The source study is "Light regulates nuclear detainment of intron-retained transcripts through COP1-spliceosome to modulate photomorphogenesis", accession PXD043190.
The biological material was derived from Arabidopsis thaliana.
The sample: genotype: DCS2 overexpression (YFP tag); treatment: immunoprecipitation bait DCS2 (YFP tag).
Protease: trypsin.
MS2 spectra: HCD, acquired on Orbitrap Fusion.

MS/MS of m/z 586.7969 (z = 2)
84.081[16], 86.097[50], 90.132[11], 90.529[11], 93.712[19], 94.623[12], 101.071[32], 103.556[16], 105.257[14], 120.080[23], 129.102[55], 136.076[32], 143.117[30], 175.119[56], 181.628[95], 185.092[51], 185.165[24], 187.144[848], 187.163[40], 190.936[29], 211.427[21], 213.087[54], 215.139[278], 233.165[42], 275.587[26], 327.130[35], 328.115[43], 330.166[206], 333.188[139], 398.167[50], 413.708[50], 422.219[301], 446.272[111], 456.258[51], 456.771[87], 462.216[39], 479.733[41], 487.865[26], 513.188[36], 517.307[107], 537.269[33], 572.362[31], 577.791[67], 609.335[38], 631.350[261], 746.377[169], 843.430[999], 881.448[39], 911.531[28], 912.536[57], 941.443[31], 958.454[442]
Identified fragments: 175.119 -> y1 +R; 333.188 -> y3 +AS; 446.272 -> y4 +I; 517.307 -> y5 +A; 631.350 -> y6 +N; 746.377 -> y7 +D; 843.430 -> y8 +P; 422.219 -> y8^2; 958.454 -> y9 +D; 479.733 -> y9^2; 215.139 -> b2 +TL; 330.166 -> b3 +D; 413.708 -> y8-NH3^2; 187.144 -> a2; 577.791 -> prec-H2O^2; 185.092 -> int DP-CO; 213.087 -> int DP; 327.130 -> int PDN; 328.115 -> int DPD; 398.167 -> int PDNA; 86.097 -> imm. L/I
Shortlist: {"TLDPDNAIASR": "99%"}
Calculated monoisotopic mass: 1171.5833 Da | Share of listed intensity explained: 81% | Backbone bonds with an ion: 8 of 10 | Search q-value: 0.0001 | Observed mass: 1171.579 Da | Residues the ladder does not order: T1-L2, A9-S10